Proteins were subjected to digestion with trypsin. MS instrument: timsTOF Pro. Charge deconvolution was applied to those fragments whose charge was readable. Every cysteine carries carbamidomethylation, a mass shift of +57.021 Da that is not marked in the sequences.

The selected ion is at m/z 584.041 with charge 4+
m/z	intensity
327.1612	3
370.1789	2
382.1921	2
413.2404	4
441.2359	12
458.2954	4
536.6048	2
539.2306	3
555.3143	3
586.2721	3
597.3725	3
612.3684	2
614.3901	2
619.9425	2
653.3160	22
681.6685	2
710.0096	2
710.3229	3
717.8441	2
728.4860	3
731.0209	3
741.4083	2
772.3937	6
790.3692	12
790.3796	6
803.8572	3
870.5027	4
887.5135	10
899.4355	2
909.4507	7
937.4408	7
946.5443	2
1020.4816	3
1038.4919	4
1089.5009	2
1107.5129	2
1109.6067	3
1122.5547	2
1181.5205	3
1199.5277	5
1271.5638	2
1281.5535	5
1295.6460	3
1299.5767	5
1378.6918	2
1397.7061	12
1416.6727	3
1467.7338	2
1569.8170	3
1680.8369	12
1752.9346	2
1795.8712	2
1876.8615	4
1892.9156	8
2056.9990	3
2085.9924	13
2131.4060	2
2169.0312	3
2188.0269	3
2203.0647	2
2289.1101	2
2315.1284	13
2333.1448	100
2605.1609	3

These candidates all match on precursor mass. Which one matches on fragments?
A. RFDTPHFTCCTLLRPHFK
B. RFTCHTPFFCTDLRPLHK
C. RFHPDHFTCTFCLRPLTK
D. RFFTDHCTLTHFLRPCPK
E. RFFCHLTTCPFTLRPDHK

Answer: C

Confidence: firm
Identified fragments:
  458.2954 y4
  887.5135 y7
  772.3937 y12²⁺
  1680.8369 y13
  1795.8712 y14
  1892.9156 y15
  441.2359 b3
  653.3160 b5
  327.1612 b5²⁺
  790.3692 b6
  937.4408 b7
  1038.4919 b8
  1299.5767 b10
  2085.9924 b16
  597.3725 y5-NH3
  1378.6918 y11-H2O
  1020.4816 b8-H2O
  1281.5535 b10-H2O
  2169.0312 b17-H2O
  413.2404 a3
  909.4507 a7
  2333.1448 precursor